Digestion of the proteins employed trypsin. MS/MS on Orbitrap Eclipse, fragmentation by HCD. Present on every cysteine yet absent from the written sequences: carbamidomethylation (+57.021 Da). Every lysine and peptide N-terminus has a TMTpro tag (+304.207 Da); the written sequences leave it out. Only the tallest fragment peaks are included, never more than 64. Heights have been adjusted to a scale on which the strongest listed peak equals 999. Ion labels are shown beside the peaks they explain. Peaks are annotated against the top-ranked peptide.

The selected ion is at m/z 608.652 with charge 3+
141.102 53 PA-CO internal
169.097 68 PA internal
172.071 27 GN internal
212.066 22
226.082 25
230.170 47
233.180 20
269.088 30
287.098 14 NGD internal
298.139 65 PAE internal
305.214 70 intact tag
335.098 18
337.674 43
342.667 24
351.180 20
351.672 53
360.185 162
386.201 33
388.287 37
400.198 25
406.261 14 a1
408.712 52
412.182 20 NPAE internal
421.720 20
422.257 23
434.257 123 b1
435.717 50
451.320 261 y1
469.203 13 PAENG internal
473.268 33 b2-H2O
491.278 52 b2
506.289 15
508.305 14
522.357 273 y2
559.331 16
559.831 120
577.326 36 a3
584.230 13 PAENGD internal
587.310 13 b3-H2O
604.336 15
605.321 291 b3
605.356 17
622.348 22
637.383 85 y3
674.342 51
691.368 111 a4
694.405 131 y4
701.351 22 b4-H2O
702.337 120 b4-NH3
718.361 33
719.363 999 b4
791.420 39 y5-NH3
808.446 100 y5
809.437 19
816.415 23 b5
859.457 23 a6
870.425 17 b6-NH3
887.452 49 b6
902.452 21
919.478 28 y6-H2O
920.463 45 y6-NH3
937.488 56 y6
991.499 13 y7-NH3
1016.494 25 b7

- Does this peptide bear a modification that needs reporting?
  No, there is none to report.

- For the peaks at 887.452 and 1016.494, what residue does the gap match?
  Spacing 129.042 -> glutamate (E), residue mass 129.043.

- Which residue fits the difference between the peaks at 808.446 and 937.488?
  The gap equals 129.042 and corresponds to glutamate (E), which has a residue mass of 129.043.

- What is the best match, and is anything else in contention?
  EGNNPAENGDAK
Reliability: 99%

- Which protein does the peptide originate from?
  Non-histone chromosomal protein HMG-17 (HMGN2, P05204), residues 65 to 76.